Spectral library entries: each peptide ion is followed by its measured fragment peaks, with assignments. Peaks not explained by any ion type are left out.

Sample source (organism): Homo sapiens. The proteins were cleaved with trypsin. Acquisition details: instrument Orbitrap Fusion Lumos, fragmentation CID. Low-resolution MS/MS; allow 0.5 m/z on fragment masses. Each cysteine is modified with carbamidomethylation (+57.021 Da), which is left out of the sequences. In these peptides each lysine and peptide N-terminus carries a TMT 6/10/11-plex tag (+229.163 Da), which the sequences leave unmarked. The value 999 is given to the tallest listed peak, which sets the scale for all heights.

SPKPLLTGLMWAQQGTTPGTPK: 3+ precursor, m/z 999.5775
BEGIN PEAKS
376.33(181) (y1)
473.31(375) (y2)
556.43(116) (y3-18)
728.42(832) (y5)
729.55(205) (y5 13C)
829.48(132) (y6)
842.24(265) (b11^2+)
877.51(263) (b12^2+)
932.80(148) (b13-18^2+)
941.49(236) (b13^2+)
987.61(381) (y8)
988.45(142) (y8 13C)
1084.82(364) (b16^2+)
1113.72(114) (y19^2+)
1135.45(999) (b17^2+)
1212.30(112) (b19^2+)
1262.91(849) (b20^2+)
1314.67(212) (y11)
1315.73(112) (y11 13C)
END PEAKS
Probability: 0.99

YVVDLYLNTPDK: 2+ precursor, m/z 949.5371
BEGIN PEAKS
376.31(427) (y1)
377.27(143) (y1 13C)
393.22(159) (b1)
492.33(334) (b2)
588.41(555) (y3)
589.37(182) (y3 13C)
591.40(116) (b3)
689.35(458) (y4)
706.42(999) (b4)
707.38(421) (b4 13C)
803.44(307) (y5)
819.47(289) (b5)
820.37(177) (b5 13C)
916.46(483) (y6)
940.36(325) (precursor-18^2+)
982.56(340) (b6)
1079.50(231) (y7)
1080.53(107) (y7 13C)
1095.71(180) (b7)
1192.66(534) (y8)
1209.60(185) (b8)
1307.66(201) (y9)
1308.74(184) (y9 13C)
1407.67(210) (b10)
END PEAKS
Probability: 0.99